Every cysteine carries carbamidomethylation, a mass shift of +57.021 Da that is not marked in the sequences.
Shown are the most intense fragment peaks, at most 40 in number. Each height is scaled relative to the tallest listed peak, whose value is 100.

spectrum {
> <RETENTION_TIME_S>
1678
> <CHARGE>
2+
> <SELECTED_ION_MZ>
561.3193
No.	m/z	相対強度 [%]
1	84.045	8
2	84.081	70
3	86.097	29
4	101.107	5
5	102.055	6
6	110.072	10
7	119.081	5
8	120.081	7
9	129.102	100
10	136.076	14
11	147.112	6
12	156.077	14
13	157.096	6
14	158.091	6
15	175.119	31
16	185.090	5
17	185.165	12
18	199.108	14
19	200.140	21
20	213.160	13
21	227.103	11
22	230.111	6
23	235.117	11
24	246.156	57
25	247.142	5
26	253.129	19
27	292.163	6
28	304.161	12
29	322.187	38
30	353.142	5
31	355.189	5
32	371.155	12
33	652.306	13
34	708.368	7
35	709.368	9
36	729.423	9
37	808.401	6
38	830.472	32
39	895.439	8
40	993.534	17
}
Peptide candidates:
1. KYTGLVVDAR (secure)
Formula: C50H84N14O15 | Calculated monoisotopic mass: 1120.6241 Da | Error: -0.0 ppm | Source protein: Uncharacterized protein (MXAN_3586, Q1D6E7) | Residues: 201-210 | Organism: Myxococcus xanthus | Measured neutral mass: 1120.624 Da | Order taken from the database: G4-D8
Matched peaks:
84.081,K-NH3 immonium
86.097,L/I immonium
101.107,a1
136.076,Y immonium
158.091,y1-NH3
175.119,y1
246.156,y2
292.163,b2
729.423,y7
830.472,y8
993.534,y9

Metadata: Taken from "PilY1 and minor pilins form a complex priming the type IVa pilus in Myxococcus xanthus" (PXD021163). The sample under study is from Myxococcus xanthus DK 1622. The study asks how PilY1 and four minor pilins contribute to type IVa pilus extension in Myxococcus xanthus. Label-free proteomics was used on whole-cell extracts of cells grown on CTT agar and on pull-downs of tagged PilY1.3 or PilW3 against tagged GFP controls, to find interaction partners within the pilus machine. For digestion, trypsin was used. Which instrument? Q Exactive.